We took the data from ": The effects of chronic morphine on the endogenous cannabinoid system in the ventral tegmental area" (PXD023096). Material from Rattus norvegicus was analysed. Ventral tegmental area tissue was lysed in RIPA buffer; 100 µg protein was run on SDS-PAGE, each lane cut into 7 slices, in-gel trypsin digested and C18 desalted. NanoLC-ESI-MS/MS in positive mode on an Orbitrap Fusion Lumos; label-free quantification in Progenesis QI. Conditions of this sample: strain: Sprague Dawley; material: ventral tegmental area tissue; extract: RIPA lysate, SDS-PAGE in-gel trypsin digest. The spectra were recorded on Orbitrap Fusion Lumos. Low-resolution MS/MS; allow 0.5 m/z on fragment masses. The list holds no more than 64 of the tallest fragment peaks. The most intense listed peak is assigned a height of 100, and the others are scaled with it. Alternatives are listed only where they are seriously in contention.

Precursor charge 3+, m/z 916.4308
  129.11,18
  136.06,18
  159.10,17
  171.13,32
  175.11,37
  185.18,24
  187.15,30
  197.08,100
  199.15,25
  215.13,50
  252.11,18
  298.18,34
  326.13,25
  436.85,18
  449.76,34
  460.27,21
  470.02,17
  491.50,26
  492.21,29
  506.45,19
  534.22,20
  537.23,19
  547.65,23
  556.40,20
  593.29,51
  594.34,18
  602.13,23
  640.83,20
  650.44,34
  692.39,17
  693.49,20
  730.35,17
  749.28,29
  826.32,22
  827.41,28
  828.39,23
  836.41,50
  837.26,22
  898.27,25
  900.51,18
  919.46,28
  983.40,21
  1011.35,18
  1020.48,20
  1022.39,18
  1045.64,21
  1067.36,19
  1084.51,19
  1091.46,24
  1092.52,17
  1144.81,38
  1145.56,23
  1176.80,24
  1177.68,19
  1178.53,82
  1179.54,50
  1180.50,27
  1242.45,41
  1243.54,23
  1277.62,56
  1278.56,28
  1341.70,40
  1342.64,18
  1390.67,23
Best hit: LTT(+79.97)PTYGDLNHLVSATM(+15.99)SGVTTCLR
Estimated confidence: 0.75
Runners-up: LTTPT(+79.97)YGDLNHLVSATM(+15.99)SGVTTCLR - 0.15
Annotated peaks, assuming the first:
- 136.06: imm. Y
- 175.11: y(1)
- 187.15: a(2)
- 197.08: b(2)-H2O
- 215.13: b(2)
- 298.18: b(3)-H3PO4
- 492.21: y(4)
- 593.29: y(5)
- 692.39: y(6)
- 749.28: y(7)
- 836.41: y(8)
- 837.26: y(8) M+1
- 983.40: y(9)
- 1084.51: y(10)
- 1176.80: y(22)^2+
- 1242.45: y(12)
- 1243.54: y(12) M+1
- 1341.70: y(13)
- 1342.64: y(13) M+1